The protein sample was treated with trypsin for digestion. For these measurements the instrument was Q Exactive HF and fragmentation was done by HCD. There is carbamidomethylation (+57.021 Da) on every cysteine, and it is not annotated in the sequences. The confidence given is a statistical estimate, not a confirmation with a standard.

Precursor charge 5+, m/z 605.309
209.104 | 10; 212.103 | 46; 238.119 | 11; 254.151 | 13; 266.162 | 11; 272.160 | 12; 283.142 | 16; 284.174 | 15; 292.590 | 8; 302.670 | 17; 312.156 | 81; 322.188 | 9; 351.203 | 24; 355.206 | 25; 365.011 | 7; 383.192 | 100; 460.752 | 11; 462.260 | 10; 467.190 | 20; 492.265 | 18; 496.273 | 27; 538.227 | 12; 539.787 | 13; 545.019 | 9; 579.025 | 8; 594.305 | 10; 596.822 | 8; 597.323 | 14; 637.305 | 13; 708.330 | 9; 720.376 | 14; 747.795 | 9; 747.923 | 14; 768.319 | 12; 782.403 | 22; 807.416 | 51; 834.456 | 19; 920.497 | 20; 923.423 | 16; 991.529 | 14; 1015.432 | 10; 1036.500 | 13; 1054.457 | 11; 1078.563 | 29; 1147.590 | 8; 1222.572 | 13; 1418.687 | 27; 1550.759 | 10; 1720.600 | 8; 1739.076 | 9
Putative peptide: [Delta:H(2)C(2)]-VADALTNAVAHVDDMPNALSALSDLHAHK
Reliability: 0.90
Other candidates: none
Share of listed intensity explained: 67%; Cleavages seen: 14 of 28; Observed mass: 3021.509 Da
Peak identities: 209.104 -> internal-AH; 212.103 -> internal-PN; 254.151 -> internal-ALS-H2O; 266.162 -> y(2)-H2O; 272.160 -> internal-ALS; 284.174 -> y(2); 312.156 -> b(3); 322.188 -> internal-LHA; 355.206 -> y(3); 383.192 -> b(4); 460.752 -> y(8)²⁺; 467.190 -> internal-HVDD; 492.265 -> y(4); 496.273 -> b(5); 539.787 -> y(10)²⁺; 597.323 -> b(6); 720.376 -> y(6); 782.403 -> b(8); 807.416 -> y(7); 920.497 -> y(8); 991.529 -> y(9); 1078.563 -> y(10); 1147.590 -> y(22)-H2O²⁺; 1418.687 -> b(14)